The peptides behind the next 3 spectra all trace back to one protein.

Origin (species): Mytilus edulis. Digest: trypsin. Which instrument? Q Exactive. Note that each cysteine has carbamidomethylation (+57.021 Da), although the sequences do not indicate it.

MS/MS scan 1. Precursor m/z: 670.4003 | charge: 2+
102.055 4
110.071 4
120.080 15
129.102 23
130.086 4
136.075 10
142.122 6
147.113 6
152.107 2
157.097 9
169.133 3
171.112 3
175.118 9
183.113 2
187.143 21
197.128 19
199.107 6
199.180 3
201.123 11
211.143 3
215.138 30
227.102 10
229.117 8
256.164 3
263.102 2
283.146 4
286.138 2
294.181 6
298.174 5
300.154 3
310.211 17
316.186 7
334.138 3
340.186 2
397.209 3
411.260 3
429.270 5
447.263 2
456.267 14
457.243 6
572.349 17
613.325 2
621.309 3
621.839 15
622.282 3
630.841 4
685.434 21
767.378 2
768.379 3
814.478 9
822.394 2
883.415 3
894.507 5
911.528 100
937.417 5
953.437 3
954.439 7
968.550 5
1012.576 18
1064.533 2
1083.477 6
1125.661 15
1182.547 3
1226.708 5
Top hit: ITLTPEIGLNLR
Est. probability: 0.99
Assigned peaks:
102.055 immonium E
171.112 internal IG
175.118 y(1)
187.143 a(2)
197.128 b(2)-H2O
199.107 internal TP
215.138 b(2)
227.102 internal PE
298.174 internal TLT-H2O
300.154 internal EIG
310.211 b(3)-H2O
316.186 internal TLT
340.186 internal PEI
397.209 internal PEIG
411.260 b(4)-H2O
429.270 b(4)
447.263 y(8)-H2O²⁺
456.267 y(8)²⁺
572.349 y(5)
685.434 y(6)
814.478 y(7)
894.507 y(8)-NH3
911.528 y(8)
1012.576 y(9)
1125.661 y(10)
1226.708 y(11)
Apparently also in the isolation window: GVVEADFYYFK (2+), giving y(1) 147.113, b(2) 157.097, b(3) 256.164, y(2) 294.181, y(3) 457.243, y(5) 767.378, y(7) 953.437

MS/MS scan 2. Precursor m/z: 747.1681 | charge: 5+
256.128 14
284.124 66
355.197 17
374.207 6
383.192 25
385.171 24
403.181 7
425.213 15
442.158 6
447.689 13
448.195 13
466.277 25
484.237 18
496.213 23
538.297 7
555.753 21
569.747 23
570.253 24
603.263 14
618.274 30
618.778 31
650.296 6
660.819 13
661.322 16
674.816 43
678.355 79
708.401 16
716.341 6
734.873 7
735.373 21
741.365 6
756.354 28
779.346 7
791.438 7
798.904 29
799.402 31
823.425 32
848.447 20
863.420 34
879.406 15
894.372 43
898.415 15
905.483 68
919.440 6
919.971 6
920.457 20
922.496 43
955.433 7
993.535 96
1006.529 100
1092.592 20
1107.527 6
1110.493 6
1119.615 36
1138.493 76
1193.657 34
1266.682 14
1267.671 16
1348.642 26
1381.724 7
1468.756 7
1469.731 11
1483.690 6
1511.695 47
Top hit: DIHFHEDPFPLYPGEVLEGASDFLTGGLPDYKR
Est. probability: 0.99
Assigned peaks:
284.124 internal PGE
374.207 internal PLY
383.192 internal PGEV
447.689 b(7)²⁺
466.277 y(3)
496.213 b(8)²⁺
569.747 b(9)²⁺
570.253 b(9)²⁺+i
618.274 b(10)²⁺
618.778 b(10)²⁺+i
650.296 b(5)
661.322 y(5)-NH3
674.816 b(11)²⁺
678.355 y(5)
734.873 y(13)²⁺
756.354 b(12)²⁺
779.346 b(6)
791.438 y(6)
798.904 y(15)²⁺
799.402 y(15)²⁺+i
863.420 y(16)²⁺
894.372 b(7)
905.483 y(8)
919.971 y(17)²⁺
1006.529 y(9)
1110.493 a(9)
1119.615 y(10)
1138.493 b(9)
1266.682 y(11)
1348.642 b(11)
1381.724 y(12)
1468.756 y(13)
1483.690 a(12)
1511.695 b(12)

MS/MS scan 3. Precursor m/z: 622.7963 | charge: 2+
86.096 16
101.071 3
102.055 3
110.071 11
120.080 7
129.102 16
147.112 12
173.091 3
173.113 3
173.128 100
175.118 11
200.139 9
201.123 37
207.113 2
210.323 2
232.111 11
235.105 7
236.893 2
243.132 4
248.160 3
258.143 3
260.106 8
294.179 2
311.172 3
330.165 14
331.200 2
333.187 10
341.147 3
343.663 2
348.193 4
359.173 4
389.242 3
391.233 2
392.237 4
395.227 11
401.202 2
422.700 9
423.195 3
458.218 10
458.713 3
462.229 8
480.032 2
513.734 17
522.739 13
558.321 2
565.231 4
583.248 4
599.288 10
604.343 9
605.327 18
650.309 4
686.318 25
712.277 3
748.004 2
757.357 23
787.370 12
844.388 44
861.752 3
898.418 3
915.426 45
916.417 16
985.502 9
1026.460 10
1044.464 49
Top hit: SIEASASHEASR
Est. probability: 0.99
Assigned peaks:
86.096 immonium L/I
102.055 immonium E
110.071 immonium H
173.128 a(2)
175.118 y(1)
201.123 b(2)
243.132 internal IE
330.165 b(3)
333.187 y(3)
343.663 y(6)²⁺
401.202 b(4)
422.700 y(8)²⁺
458.218 y(9)²⁺
462.229 y(4)
513.734 y(10)-H2O²⁺
522.739 y(10)²⁺
599.288 y(5)
686.318 y(6)
757.357 y(7)
844.388 y(8)
915.426 y(9)
1026.460 y(10)-H2O
1044.464 y(10)

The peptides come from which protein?
Major vault protein (MEDL_12087, A0A8S3QQT6).